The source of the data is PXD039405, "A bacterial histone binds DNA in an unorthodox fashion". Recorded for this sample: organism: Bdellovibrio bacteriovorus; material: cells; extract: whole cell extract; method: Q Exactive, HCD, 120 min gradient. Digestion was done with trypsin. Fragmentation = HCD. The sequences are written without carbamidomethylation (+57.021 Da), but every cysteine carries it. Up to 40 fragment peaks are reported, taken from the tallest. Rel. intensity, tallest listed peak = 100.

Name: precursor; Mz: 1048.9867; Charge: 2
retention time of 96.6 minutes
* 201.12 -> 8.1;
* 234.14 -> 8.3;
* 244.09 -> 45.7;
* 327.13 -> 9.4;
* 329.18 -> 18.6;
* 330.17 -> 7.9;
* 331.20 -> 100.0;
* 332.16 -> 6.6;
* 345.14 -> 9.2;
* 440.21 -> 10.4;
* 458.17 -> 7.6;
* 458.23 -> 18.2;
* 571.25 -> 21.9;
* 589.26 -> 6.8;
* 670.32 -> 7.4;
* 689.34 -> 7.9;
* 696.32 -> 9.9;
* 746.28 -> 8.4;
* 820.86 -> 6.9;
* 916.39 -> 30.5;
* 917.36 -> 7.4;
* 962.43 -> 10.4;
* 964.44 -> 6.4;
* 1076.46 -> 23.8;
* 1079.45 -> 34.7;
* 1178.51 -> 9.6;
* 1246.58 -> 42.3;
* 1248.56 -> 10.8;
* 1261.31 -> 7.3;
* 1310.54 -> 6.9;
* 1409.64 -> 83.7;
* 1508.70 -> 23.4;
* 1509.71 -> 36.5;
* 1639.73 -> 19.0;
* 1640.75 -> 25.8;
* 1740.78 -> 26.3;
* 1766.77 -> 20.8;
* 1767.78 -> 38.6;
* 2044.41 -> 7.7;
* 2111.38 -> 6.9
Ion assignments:
234.14	y2 +SK
331.20	y3 +P
696.32	y6 +SYD
962.43	y8 +HE
1076.46	y9 +N
1246.58	y11 +GI
1409.64	y12 +Y
1508.70	y13 +V
1639.73	y14 +M
1740.78	y15 +T
244.09	b3 +GAD
458.23	b5 +IT
589.26	b6 +M
1766.77	b16
440.21	b5-H2O
571.25	b6-H2O
670.32	b7-H2O
330.17	int. DIT
332.16	int. TMV
1509.71	y13 isotope
1640.75	y14 isotope
1767.78	b16 isotope
Match: GADITMVYGINHESYDPSK, tentative, 50%; or GADLTMVYGINHESYDPSK, tentative, 50%
These differ only by I and L, which have the same mass.
Observed mass: 2095.959 Da